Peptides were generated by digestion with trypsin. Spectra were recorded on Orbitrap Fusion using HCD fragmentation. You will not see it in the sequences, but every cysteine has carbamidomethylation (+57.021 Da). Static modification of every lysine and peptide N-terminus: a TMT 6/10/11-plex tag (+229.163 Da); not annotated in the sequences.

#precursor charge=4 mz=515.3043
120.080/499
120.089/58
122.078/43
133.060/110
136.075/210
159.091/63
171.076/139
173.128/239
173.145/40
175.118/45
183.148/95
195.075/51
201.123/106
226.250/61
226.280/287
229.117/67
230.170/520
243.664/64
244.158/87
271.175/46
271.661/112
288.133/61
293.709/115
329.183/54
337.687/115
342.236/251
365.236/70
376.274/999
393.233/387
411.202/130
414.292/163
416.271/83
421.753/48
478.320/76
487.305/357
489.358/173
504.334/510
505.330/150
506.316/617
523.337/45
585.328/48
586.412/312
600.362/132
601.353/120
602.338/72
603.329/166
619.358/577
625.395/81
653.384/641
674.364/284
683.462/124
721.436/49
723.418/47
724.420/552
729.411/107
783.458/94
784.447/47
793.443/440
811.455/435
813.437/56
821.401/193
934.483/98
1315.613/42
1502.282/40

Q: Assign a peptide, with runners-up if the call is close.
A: ASTNAM[+15.9949]LISAGLPPLK 99%

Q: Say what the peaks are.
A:
- 376.27: y1
- 489.36: y2
- 586.41: y3
- 293.71: y3 2+
- 683.46: y4
- 342.24: y4 2+
- 506.32: y8 2+
- 393.23: y13 4+
- 603.33: b4
- 674.36: b5
- 821.40: b6
- 934.48: b7
- 329.18: internal-ISAG
- 230.17: tag ion